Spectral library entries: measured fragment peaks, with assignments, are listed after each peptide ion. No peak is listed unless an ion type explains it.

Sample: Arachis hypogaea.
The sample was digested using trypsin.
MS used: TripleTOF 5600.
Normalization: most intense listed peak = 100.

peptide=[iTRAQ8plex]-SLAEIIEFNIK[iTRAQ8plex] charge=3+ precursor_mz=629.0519
392.240 19 b1
451.319 49 y1
477.336 9 a2
487.323 9 b2-H2O
505.335 21 b2
548.378 9 a3
564.405 21 y2
576.367 43 b3
582.352 4 y7-NH3^2
661.414 4 y3-NH3
678.456 15 y3
705.420 100 b4
790.497 12 a5
818.491 35 b5
825.517 11 y4
931.588 8 b6
954.543 5 y5
1060.619 7 b7
1067.651 4 y6
Chance of being right: 0.99

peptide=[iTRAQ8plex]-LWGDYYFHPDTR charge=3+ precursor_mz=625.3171
276.166 100 y2
305.213 9 whole tag
314.135 6 int. PDT
374.170 8 y3-NH3
390.295 9 a1
391.196 6 y3
418.296 36 b1
488.251 22 y4
576.377 6 a2
604.369 8 b2
661.397 7 b3
772.363 7 y6
776.419 23 b4
935.453 8 y7
939.500 27 b5
1102.536 3 b6
Chance of being right: 0.99

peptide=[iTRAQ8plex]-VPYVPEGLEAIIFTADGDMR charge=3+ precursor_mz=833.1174
175.117 16 y1
289.133 5 y2-NH3
300.157 5 int. EGL
306.159 45 y2
359.123 3 int. ADGD
376.283 5 a1
397.214 8 int. PEGL
404.283 100 b1
478.214 24 y4
526.254 21 int. PEGLE
593.240 6 y5
597.293 14 int. PEGLEA
636.398 3 a3
664.281 9 y6
664.409 16 b3
735.482 5 a4
763.475 55 b4
765.322 11 y7
894.384 4 y8-H2O
912.404 28 y8
989.559 4 b6
1025.489 15 y9
1046.589 3 b7
1159.679 4 b8
1359.784 5 b10
Chance of being right: 0.99

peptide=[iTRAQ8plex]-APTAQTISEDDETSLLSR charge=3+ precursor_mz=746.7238
262.146 21 y2
348.254 12 a1
375.238 26 y3
376.254 100 b1
471.286 10 y4-NH3
488.324 13 y4
556.333 13 b3-H2O
574.341 48 b3
627.374 9 b4-H2O
645.378 23 b4
773.439 23 b5
787.444 14 y7-H2O
805.450 41 y7
856.484 44 b6-H2O
874.507 13 b6
920.469 21 y8
969.566 18 b7-H2O
1017.506 15 y9-H2O
1035.511 57 y9
1233.541 14 y11-H2O
1251.565 15 y11
1364.673 12 y12
1465.713 13 y13
Chance of being right: 0.99

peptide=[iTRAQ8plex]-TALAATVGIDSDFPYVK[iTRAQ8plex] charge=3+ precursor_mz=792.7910
305.214 21 whole tag
406.259 18 b1
451.317 100 y1
550.382 44 y2
590.383 42 b3
661.421 30 b4
704.467 12 a5
713.455 22 y3
732.459 37 b5
810.505 42 y4
833.507 42 b6
914.556 25 b7-H2O
971.573 12 b8-H2O
989.593 23 b8
1274.665 15 y8
1444.784 13 y10
Chance of being right: 0.99